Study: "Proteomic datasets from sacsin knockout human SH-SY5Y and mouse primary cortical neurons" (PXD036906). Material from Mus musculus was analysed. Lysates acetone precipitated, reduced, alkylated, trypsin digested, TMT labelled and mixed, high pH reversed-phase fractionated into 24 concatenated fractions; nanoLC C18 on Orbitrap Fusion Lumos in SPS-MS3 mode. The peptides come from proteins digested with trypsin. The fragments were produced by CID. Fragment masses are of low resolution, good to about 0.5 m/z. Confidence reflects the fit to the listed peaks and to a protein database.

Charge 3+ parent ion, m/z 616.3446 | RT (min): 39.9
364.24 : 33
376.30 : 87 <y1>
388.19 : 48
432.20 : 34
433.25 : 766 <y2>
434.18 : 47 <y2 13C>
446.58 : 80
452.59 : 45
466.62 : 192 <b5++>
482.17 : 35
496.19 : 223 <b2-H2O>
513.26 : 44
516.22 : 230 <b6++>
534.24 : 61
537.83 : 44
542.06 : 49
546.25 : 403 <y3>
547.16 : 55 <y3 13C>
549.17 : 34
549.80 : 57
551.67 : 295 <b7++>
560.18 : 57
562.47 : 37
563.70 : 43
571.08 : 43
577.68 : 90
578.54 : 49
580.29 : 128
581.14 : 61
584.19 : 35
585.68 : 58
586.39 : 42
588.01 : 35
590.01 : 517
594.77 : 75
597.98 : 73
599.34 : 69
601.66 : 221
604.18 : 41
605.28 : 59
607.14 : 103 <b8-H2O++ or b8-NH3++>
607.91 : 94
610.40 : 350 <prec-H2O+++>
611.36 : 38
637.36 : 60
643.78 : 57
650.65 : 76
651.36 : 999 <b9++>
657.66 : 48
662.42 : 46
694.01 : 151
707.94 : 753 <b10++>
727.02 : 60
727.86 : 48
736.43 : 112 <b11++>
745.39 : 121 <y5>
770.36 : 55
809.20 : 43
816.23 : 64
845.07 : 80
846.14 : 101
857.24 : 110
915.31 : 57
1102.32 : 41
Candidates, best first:
1. [TMT6plex]-RQC[Carbamidomethyl]EEVAQALGK[TMT6plex]: 99%
Modifications: a TMT 6/10/11-plex tag on the N-terminus, carbamidomethylation on C3 and a TMT 6/10/11-plex tag on K12
Mass error: -0.9 ppm
Explained intensity: 57%
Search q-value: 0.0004
From protein: Galactokinase (Galk1, Q9R0N0)